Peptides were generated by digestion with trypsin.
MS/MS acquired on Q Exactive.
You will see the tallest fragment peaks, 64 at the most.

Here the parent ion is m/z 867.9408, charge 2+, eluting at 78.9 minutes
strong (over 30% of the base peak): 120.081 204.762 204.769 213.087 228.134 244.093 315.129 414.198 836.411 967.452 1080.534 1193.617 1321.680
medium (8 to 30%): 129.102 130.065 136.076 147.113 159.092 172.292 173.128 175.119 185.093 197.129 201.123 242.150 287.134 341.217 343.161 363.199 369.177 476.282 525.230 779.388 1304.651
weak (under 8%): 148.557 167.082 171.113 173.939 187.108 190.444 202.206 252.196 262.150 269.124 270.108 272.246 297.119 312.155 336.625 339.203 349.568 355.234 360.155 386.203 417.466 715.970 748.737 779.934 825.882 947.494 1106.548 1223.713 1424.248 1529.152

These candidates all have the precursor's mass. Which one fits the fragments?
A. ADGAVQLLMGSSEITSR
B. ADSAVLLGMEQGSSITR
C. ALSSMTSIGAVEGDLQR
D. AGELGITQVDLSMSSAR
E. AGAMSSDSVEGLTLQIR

The answer is ADGAVQLLMGSSEITSR, option A. Ion types: b and y; matched: 13 for A, 2 for B, 1 for C, 1 for D and 1 for E.

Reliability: very high, 99%
Annotated peaks: y10 (1080.534), y8 (836.411), b3 (244.093), y9 (967.452), b4 (315.129), y12 (1321.680), y11 (1193.617), int(VQ) (228.134), b5 (414.198), y1 (175.119), y3 (363.199), y7 (779.388), int(QL) (242.150), y4 (476.282), int(VQL) (341.217), a4 (287.134), int(DGAV) (343.161), b6-NH3 (525.230), y12-NH3 (1304.651), a5 (386.203), int(AV) (171.113), b4-H2O (297.119), y2 (262.150), int(QLL) (355.234)